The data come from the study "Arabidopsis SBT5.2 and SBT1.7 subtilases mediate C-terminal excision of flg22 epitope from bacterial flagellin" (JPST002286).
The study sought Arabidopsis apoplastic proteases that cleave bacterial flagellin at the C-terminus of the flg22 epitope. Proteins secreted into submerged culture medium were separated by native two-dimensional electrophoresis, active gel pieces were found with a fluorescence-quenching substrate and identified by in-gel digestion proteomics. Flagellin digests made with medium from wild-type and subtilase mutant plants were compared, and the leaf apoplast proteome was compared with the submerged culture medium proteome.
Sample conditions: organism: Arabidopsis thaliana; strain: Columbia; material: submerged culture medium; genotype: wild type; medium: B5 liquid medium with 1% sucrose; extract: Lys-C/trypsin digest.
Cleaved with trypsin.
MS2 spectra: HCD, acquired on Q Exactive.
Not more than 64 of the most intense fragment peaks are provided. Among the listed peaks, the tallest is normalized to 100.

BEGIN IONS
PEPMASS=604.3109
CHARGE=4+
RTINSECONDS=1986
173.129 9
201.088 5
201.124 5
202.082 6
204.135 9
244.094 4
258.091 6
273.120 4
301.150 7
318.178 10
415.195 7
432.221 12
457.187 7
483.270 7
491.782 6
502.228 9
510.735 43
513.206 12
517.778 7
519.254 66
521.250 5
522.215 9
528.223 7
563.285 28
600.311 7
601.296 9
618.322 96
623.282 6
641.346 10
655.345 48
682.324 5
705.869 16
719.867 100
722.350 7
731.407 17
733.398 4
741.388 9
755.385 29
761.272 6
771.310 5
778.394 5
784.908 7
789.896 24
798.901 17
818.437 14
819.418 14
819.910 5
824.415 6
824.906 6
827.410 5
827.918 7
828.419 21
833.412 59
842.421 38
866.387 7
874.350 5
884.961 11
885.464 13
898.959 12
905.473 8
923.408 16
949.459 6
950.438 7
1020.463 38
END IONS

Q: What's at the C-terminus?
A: K, lysine.

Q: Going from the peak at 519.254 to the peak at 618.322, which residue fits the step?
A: A difference of 99.068 is observed; it matches valine (V), residue mass 99.068.

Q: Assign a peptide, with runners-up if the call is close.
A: RVVPNRENC(+57.02)LAEASSIVSNNGK
Certainty: near certain
Alternative assignments: none in contention

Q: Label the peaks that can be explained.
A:
y2: 204.135
y3: 318.178
y4: 432.221
y5: 519.254
y6: 618.322
y7: 731.407
y8: 818.437
y9: 905.473
b8^2: 483.270
b9^2: 563.285
b11^2: 655.345
b12^2: 719.867
b13^2: 755.385
b14^2: 798.901
b15^2: 842.421
b16^2: 898.959
y3-NH3: 301.150
y4-NH3: 415.195
y5-NH3: 502.228
y6-H2O: 600.311
y6-NH3: 601.296
b14-H2O^2: 789.896
b15-H2O^2: 833.412
internal SI-CO: 173.129
internal AE: 201.088
internal SI: 201.124
internal SN: 202.082
internal EN: 244.094

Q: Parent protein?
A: Protein C2-DOMAIN ABA-RELATED 7 (CAR7, Q9SSL1, Arabidopsis thaliana), residues 112 to 133; the same sequence is also encoded elsewhere (other genes: 2).

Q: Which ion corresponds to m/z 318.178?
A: The m/z 318.178 peak is y3, meaning the last 3 residues (NGK), charge 1+.

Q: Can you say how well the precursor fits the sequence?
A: From the calculated m/z, 604.3106, an error of +0.5 ppm follows.